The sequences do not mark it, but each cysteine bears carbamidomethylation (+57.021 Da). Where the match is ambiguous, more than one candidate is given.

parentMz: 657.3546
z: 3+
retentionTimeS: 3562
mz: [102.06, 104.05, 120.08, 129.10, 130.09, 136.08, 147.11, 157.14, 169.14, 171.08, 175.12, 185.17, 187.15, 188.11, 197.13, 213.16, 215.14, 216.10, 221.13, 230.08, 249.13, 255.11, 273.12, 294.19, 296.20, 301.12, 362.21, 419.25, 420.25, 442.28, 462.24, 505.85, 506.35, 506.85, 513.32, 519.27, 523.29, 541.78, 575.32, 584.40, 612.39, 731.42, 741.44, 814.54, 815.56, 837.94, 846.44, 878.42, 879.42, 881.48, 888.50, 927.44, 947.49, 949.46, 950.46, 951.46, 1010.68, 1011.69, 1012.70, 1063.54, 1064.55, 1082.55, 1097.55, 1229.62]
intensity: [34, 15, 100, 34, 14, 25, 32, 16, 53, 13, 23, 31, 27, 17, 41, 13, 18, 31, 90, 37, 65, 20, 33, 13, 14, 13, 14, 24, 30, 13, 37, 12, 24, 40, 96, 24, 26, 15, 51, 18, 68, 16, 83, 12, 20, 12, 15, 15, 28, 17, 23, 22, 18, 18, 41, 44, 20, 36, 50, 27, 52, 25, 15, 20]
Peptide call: KLSSILSYMTDGVIATDR
Match probability: 90%
Modified residues: none
Formula: C85H144N22O29S
Protein: histidine kinase (walK, A0A1D2K437)
Location: 273-290
Protein's organism: Brochothrix thermosphacta
Precursor neutral mass: 1969.042 Da
Stretches of unproven order: K1-M9, G12-V13, A15-D17
Peaks accounted for: y1 = 175.12, y4 = 462.24, y5 = 575.32, y7 = 731.42, y8 = 846.44, y9 = 947.49, y2-17 = 273.12, M immonium = 104.05, Y immonium = 136.08

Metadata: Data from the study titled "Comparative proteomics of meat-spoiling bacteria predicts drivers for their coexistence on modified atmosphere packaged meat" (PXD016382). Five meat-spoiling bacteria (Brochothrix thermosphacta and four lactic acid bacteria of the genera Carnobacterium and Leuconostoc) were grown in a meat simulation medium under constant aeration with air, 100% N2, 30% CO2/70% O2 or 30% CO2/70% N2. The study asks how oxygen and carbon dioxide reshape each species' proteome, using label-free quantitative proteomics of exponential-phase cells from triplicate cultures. Sample conditions: material: bacterial cells; medium: meat simulation medium; time: exponential growth phase. Enzyme used for proteolysis: trypsin. Acquired on Q Exactive HF-X with HCD.